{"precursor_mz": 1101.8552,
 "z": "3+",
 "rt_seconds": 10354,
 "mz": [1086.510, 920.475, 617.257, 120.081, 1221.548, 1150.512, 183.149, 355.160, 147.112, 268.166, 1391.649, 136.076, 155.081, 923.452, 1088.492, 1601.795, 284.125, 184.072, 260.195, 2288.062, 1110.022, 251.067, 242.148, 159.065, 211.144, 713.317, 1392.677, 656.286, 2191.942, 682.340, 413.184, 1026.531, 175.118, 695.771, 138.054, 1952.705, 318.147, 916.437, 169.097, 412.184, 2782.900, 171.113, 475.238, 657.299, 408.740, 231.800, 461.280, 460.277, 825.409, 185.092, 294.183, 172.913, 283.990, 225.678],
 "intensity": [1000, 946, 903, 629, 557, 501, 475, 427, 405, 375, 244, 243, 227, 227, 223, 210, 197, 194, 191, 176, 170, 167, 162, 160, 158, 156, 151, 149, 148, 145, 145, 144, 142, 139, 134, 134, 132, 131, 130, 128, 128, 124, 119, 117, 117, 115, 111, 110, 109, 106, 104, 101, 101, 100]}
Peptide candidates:
- GPAGEVSDPLYPGEAFDPLGLADDPDTFAELK (good, 90%)
Mods: none; Formula: C149H219N33O52; Calculated monoisotopic mass: 3302.5507 Da; Mass error: -2.1 ppm; Bonds covered: 13 of 31; Protein match: Chlorophyll a-b binding protein, chloroplastic (D9Q98_001760, A0A9D4TV63); Protein's organism: Chlorella vulgaris; Peptide ends: one end was not made by the enzyme; Order taken from the database: G1-P2, A3-E5, V6-D8, P9-L10, P12-D17, P18-L19, G20-L21, P25-F28, A29-E30
Fragment assignments:
120.081 Imm-F
136.076 Imm-Y
147.112 y1
155.081 b2
169.097 int. PA
171.113 int. LG
183.149 int. PL-CO
211.144 int. PL
242.148 int. GLA
260.195 y2
268.166 int. PLG
284.125 int. PGE
318.147 int. YPG
355.160 int. PAGE
412.184 b5
460.277 y4
617.257 int. PGEAFD
713.317 b8
920.475 y8
923.452 b10
1086.510 b11
1150.512 y10
1221.548 y11
1391.649 y13
1601.795 y15

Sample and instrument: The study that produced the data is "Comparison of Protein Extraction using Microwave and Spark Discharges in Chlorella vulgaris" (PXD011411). The sample is from Chlorella vulgaris. The sample: material: whole cells; treatment: spark discharge; extract: pellet; time: directly processed. Proteolytic enzyme: trypsin. The instrument was Q Exactive, and the fragmentation method was HCD.